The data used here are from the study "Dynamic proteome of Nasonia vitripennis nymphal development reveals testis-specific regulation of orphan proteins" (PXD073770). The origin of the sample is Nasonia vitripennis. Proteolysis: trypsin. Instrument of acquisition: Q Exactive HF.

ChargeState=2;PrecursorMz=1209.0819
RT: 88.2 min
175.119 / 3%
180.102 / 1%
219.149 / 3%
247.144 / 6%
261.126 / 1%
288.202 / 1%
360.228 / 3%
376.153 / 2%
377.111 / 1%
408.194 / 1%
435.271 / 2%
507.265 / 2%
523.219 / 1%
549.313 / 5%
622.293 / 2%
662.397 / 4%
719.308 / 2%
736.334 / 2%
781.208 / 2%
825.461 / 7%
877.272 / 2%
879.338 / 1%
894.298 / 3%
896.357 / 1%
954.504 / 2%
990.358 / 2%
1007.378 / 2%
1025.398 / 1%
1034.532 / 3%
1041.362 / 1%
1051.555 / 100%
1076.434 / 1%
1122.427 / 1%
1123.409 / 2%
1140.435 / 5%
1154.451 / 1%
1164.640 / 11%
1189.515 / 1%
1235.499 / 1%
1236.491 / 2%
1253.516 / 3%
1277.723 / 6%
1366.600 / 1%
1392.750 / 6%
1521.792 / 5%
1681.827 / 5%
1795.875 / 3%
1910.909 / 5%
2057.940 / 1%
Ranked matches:
1) VFIM[Oxidation]DNC[Carbamidomethyl]EDLIPEYLNFIR	99%
Elemental formula: C109H165N25O33S2; Precursor mass error: +2.0 ppm; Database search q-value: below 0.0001; Observed mass: 2416.149 Da
Explained peaks:
| m/z | ion |
|---|---|
| 1051.56 | y(8) |
| 1164.64 | y(9) |
| 825.46 | y(6) |
| 1392.75 | y(11) |
| 247.14 | b(2) |
| 1277.72 | y(10) |
| 1521.79 | y(12) |
| 1140.44 | b(9) |
| 549.31 | y(4) |
| 1681.83 | y(13) |
| 662.40 | y(5) |
| 175.12 | y(1) |
| 360.23 | b(3) |
| 1253.52 | b(10) |
| 1795.88 | y(14) |
| 1034.53 | y(8)-NH3 |
| 219.15 | a(2) |
| 507.27 | b(4) |
| 435.27 | y(3) |
| 376.15 | int(IM[Oxidation]D) |
| 1123.41 | b(9)-NH3 |
| 622.29 | b(5) |
| 719.31 | b(6)-NH3 |
| 736.33 | b(6) |
| 1236.49 | b(10)-NH3 |
| 954.50 | y(7) |
| 261.13 | int(IM[Oxidation]) |
| 408.19 | int(FIM[Oxidation]) |
| 288.20 | y(2) |
| 1189.52 | b(10)-CH4SO |
| 896.36 | b(7) |
| 1366.60 | b(11) |
| 377.11 | int(M[Oxidation]DN) |
| 1076.43 | b(9)-CH4SO |
| 879.34 | b(7)-NH3 |
| 2057.94 | y(16) |
| 1025.40 | b(8) |
| 1235.50 | b(10)-H2O |
| 523.22 | int(FIM[Oxidation]D) |
| 1122.43 | b(9)-H2O |